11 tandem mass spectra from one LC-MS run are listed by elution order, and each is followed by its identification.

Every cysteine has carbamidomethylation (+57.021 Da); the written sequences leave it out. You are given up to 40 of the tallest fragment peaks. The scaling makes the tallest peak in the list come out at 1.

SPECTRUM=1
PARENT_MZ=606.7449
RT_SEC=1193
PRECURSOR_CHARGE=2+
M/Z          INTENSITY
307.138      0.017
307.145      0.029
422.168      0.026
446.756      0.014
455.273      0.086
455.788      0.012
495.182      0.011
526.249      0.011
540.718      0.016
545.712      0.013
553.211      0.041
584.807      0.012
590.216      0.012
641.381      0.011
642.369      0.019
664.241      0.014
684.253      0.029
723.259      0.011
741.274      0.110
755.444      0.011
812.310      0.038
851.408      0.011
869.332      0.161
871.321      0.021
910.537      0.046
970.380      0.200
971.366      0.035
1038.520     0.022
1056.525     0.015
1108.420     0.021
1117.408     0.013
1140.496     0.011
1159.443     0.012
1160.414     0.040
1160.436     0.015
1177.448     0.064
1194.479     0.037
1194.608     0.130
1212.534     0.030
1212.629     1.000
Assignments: 307.15 -> y2; 422.17 -> y3; 553.21 -> y4; 684.25 -> y5; 741.27 -> y6; 812.31 -> y7; 869.33 -> y8; 970.38 -> y9; 723.26 -> y6-H2O; 540.72 -> y10-H2O(2+)
ID: NQTGAGMMDCK [0.99]
Intensity explained: 27% | Bond coverage: 8 of 10 | Observed mass: 1211.475 Da | Residues the ladder does not order: N1-Q2, C10-K11

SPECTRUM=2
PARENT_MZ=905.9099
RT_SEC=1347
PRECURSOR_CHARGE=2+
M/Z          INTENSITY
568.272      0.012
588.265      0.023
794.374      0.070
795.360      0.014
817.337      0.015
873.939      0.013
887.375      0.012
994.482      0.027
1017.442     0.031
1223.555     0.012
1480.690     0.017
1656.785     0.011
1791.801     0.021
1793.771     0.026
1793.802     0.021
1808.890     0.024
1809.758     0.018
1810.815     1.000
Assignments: 568.27 -> y4; 794.37 -> y6; 994.48 -> y8; 1223.56 -> y10; 1480.69 -> y12; 588.27 -> b5; 817.34 -> b7; 1017.44 -> b9; 1810.82 -> p
ID: SNEKENDSIPETEYR [0.90]
Intensity explained: 88% | Bond coverage: 5 of 14 | Observed mass: 1809.805 Da | Residues the ladder does not order: S1-E3, K4-E5, N6-D7, S8-I9, P10-E11, T12-R15

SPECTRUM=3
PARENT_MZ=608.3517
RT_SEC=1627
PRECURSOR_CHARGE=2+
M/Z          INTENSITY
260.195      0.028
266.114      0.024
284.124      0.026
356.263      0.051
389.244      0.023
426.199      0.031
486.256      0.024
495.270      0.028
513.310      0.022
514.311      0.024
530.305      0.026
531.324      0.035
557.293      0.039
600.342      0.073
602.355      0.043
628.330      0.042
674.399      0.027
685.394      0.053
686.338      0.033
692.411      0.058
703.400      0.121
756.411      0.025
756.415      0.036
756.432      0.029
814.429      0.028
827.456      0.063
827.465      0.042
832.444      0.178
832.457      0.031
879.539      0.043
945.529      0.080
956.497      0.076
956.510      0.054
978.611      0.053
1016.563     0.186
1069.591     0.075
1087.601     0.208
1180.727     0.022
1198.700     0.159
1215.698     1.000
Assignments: 260.20 -> y2; 389.24 -> y3; 531.32 -> y5; 602.36 -> y6; 703.40 -> y7; 832.44 -> y8; 945.53 -> y9; 1016.56 -> y10; 1087.60 -> y11; 513.31 -> b5; 685.39 -> b7; 756.43 -> b8; 827.47 -> b9; 956.51 -> b10; 1069.59 -> b11; 814.43 -> y8-H2O; 1215.70 -> p
ID: KAAIETAAAELK [0.99]
Intensity explained: 68% | Bond coverage: 11 of 11 | Observed mass: 1214.689 Da | Residues the ladder does not order: none

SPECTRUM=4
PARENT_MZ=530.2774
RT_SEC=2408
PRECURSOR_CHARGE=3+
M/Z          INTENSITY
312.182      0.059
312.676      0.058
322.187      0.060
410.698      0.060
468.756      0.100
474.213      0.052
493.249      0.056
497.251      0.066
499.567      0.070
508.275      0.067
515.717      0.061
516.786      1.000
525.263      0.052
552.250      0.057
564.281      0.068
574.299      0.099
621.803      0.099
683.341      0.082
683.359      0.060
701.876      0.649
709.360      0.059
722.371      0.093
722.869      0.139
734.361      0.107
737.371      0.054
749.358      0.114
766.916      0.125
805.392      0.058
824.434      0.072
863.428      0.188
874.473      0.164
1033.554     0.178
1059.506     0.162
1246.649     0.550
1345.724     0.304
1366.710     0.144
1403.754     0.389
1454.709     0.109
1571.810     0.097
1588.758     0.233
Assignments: 516.79 -> y8(2+); 574.30 -> y9(2+); 1246.65 -> y10; 1345.72 -> y11; 701.88 -> y12(2+); 734.36 -> y5-NH3; 805.39 -> y6-NH3; 508.28 -> y8-NH3(2+)
ID: WGVVDPLAEQYRR [0.90]
Intensity explained: 46% | Bond coverage: 5 of 12 | Observed mass: 1587.810 Da | Residues the ladder does not order: P6-R13

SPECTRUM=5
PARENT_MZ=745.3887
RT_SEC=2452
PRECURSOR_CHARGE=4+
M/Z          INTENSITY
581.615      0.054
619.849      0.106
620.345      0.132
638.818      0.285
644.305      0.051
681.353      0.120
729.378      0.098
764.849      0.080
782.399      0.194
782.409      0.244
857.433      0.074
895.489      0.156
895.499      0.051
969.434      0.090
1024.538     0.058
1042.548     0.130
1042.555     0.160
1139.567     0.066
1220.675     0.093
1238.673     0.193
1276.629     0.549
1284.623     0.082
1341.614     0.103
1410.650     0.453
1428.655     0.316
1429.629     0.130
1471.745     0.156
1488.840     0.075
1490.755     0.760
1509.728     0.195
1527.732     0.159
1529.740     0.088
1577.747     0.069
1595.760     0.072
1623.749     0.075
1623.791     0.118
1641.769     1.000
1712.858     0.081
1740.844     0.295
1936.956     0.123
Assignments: 681.35 -> y6; 782.41 -> y7; 895.49 -> y8; 1042.56 -> y9; 1238.67 -> y11; 619.85 -> y11(2+); 729.38 -> b7; 1284.62 -> b12; 1341.61 -> b13; 1428.66 -> b14; 1527.73 -> b15; 1641.77 -> b16; 1740.84 -> b17; 1936.96 -> b19; 1024.54 -> y9-H2O; 1220.68 -> y11-H2O; 1410.65 -> b14-H2O; 1509.73 -> b15-H2O; 1623.75 -> b16-H2O; 620.35 -> y11(2+) M+1
ID: VIHGGQHHESTTGSVNVPVFLTSTFAQK [0.90]
Intensity explained: 57% | Bond coverage: 11 of 27 | Observed mass: 2977.526 Da | Residues the ladder does not order: V1-H7, H8-T12, P18-V19, S23-K28

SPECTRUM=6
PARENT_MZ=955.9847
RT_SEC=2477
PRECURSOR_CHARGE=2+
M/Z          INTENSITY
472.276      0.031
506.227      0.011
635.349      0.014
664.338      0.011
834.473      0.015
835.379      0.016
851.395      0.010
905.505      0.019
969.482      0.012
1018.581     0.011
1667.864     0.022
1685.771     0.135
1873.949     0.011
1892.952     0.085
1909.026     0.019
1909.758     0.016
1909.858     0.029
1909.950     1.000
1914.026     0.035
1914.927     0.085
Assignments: 472.28 -> y4; 635.35 -> y5; 834.47 -> y7; 905.51 -> y8; 1018.58 -> y9; 1667.86 -> y15
ID: ENSNFTAELAAKYPDIK [0.90]
Intensity explained: 7% | Bond coverage: 6 of 16 | Observed mass: 1909.955 Da | Residues the ladder does not order: E1-N2, S3-E8, A11-K12, P14-K17

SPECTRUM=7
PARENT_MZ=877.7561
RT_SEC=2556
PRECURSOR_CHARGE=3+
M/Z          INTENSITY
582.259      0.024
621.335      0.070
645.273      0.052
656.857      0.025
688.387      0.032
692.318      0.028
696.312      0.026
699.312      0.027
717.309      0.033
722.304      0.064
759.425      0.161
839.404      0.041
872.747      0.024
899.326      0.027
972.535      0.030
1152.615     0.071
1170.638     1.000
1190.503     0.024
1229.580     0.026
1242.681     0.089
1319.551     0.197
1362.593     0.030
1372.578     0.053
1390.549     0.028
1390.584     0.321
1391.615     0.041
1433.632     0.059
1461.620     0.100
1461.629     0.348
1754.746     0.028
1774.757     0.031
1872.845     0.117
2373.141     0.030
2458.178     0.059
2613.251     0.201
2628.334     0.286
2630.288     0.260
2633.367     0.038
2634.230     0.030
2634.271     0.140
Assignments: 688.39 -> y6; 759.43 -> y7; 972.54 -> y9; 1170.64 -> y11; 621.34 -> y12(2+); 656.86 -> y13(2+); 1190.50 -> b10; 1319.55 -> b11; 1390.58 -> b12; 1461.62 -> b13; 1872.85 -> b17; 1152.62 -> y11-H2O; 1372.58 -> b12-H2O; 722.30 -> b13-H2O(2+); 1362.59 -> a12; 1433.63 -> a13
ID: ATSSM(ox)EFEKYEAAPTNVAEEVIAK [0.90]
Intensity explained: 55% | Bond coverage: 7 of 23 | Observed mass: 2630.246 Da | Residues the ladder does not order: A1-Y10, P14-T15, N16-V17, E19-K24

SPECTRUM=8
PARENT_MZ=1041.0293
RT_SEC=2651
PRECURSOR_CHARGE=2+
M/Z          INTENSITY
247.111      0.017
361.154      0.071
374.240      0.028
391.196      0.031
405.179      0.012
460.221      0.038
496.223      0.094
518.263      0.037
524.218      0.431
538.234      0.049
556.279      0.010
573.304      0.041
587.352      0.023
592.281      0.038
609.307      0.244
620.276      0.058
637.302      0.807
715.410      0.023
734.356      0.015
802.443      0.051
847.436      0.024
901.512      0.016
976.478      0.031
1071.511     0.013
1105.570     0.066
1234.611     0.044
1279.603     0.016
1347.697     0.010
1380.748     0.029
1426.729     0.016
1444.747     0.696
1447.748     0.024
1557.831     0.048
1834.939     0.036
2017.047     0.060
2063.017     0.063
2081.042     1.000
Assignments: 374.24 -> y3; 587.35 -> y5; 715.41 -> y6; 802.44 -> y7; 901.51 -> y8; 1105.57 -> y10; 1234.61 -> y11; 1347.70 -> y12; 1444.75 -> y13; 1557.83 -> y14; 1834.94 -> y16; 247.11 -> b2; 361.15 -> b3; 524.22 -> b4; 637.30 -> b5; 734.36 -> b6; 847.44 -> b7; 976.48 -> b8; 1279.60 -> b11; 1380.75 -> y13-CH4SO; 1426.73 -> y13-H2O; 460.22 -> b4-CH4SO; 573.30 -> b5-CH4SO; 620.28 -> b5-NH3; 496.22 -> a4; 609.31 -> a5; 2081.04 -> p; 391.20 -> NYI internal
ID: M(ox)VNYIPIEGM(ox)VSQNVLNK [0.99]
Intensity explained: 93% | Bond coverage: 12 of 17 | Observed mass: 2080.044 Da | Residues the ladder does not order: M1-V2, G9-M10, N14-V15, L16-K18

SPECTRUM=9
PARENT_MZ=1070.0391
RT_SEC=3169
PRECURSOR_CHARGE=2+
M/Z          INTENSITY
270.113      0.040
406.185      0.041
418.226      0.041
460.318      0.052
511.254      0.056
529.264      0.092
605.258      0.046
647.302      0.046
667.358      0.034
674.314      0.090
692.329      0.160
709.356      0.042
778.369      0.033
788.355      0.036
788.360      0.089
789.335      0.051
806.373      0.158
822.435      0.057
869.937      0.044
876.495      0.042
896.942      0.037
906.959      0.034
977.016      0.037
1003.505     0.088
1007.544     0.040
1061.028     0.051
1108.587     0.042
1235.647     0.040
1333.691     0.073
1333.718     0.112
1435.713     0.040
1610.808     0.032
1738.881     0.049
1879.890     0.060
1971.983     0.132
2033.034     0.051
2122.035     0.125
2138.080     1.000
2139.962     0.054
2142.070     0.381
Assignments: 460.32 -> y4; 876.50 -> y8; 1007.54 -> y9; 1108.59 -> y10; 1333.69 -> y12; 667.36 -> y12(2+); 1610.81 -> y14; 1738.88 -> y15; 869.94 -> y15(2+); 977.02 -> y17(2+); 529.26 -> b5; 692.33 -> b6; 806.37 -> b7; 1003.51 -> y18-H2O(2+); 270.11 -> b3-H2O; 511.25 -> b5-H2O; 674.31 -> b6-H2O; 788.36 -> b7-H2O; 789.34 -> b7-NH3; 1061.03 -> p-H2O(2+)
ID: DATLQYNPQTMSELSTLVK [0.99]
Intensity explained: 34% | Bond coverage: 9 of 18 | Observed mass: 2138.064 Da | Residues the ladder does not order: D1-A2, T3-L4, P8-Q9, S12-S15, T16-K19

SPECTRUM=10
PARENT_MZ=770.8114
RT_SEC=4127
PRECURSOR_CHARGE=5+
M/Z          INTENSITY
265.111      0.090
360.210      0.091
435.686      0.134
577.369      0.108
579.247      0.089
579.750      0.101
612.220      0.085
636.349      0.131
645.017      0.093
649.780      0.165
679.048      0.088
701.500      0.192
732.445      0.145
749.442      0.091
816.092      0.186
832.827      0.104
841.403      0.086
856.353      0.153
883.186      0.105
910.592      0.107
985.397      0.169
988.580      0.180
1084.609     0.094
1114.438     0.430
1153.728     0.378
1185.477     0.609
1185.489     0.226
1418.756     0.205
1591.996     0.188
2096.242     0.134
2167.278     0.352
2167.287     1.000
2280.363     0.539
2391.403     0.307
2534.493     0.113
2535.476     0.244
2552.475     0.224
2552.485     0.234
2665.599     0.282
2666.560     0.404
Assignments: 701.50 -> y6; 1153.73 -> y10; 577.37 -> y10(2+); 732.45 -> y13(2+); 1592.00 -> y14; 2096.24 -> y18; 2167.29 -> y19; 2280.36 -> y20; 2552.49 -> y23; 2665.60 -> y24; 612.22 -> b5; 856.35 -> b7; 985.40 -> b8; 1114.44 -> b9; 1185.48 -> b10; 649.78 -> b11(2+); 2391.40 -> y21-NH3; 2534.49 -> y23-H2O; 2535.48 -> y23-NH3
ID: SEEEHIMEEAIGSQIADYILKPVNPNQILLSLKK [0.90]
Intensity explained: 63% | Bond coverage: 13 of 33 | Observed mass: 3849.021 Da | Residues the ladder does not order: S1-H5, I6-M7, G12-Q14, D17-L20, P22-N24, P25-I28, L29-K34

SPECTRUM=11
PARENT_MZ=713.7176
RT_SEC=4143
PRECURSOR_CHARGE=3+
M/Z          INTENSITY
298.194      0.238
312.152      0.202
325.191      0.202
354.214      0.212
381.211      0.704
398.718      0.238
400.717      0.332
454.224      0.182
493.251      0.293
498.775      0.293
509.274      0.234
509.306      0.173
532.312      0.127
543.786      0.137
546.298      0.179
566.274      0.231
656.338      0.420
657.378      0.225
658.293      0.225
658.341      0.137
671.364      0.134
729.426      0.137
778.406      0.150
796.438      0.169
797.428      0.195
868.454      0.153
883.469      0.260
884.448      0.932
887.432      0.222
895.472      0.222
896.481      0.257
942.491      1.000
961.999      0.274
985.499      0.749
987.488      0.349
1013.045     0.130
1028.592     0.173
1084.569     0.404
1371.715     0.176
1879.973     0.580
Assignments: 381.21 -> y3; 509.27 -> y4; 656.34 -> y5; 884.45 -> y7; 985.50 -> y8; 493.25 -> y8(2+); 1084.57 -> y9; 942.49 -> b10; 796.44 -> b9-H2O
ID: IFPAGVATGQLVTDIFQYAK [0.90]
Intensity explained: 42% | Bond coverage: 7 of 19 | Observed mass: 2138.131 Da | Residues the ladder does not order: I1-Q10, D14-I15, Y18-K20

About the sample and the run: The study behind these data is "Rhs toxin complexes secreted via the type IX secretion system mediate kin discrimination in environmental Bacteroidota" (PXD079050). Organism: Chryseobacterium nematophagum. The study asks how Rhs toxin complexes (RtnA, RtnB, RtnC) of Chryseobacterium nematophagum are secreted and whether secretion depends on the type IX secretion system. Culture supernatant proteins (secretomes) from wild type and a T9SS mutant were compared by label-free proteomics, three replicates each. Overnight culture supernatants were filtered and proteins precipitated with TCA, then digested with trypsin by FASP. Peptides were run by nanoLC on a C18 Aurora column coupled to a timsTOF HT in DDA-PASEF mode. The digesting enzyme was trypsin. Spectrometer: timsTOF HT.